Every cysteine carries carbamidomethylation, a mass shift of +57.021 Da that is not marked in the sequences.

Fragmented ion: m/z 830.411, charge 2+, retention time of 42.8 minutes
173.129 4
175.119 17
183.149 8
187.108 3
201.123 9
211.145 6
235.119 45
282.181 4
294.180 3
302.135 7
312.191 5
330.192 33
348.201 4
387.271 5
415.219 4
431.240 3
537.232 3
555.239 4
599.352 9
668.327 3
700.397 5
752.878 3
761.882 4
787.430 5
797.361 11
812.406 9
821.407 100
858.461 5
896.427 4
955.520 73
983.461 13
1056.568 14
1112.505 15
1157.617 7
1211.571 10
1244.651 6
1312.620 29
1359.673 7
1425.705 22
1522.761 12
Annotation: y1 at 175.12, y7 at 797.36, y8 at 896.43, y9 at 983.46, y10 at 1112.51, y11 at 1211.57, y12 at 1312.62, y13 at 1425.71, y14 at 1522.76, y14(2+) at 761.88, b2 at 235.12, b3 at 348.20, y14-H2O(2+) at 752.88, b3-H2O at 330.19, b4-H2O at 431.24, prec-H2O(2+) at 821.41, internal PL-CO at 183.15, internal SV at 187.11, internal PL at 211.15, internal PLT-H2O at 294.18, internal PLT at 312.19
Ranking:
- HPLTVESVGTGMFER - very high, 99%
Modifications: none; Chemical formula: C72H114N20O23S; Explained intensity: 66%; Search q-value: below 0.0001; Taxon: Frankia alni
Looks chimeric with: LSVDSTTPASTPDVLR (2+, m/z 829.93): b2 at 201.12, y3 at 387.27, b4 at 415.22, y5 at 599.35, y6 at 700.40, y7 at 787.43, y9 at 955.52, y10 at 1056.57, y11 at 1157.62, y12 at 1244.65, y13 at 1359.67

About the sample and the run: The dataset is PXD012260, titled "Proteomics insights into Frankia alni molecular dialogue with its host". Material from Frankia alni ACN14a was analysed. Sample details: strain: ACN14a. Enzyme: trypsin. Data were collected on Q Exactive.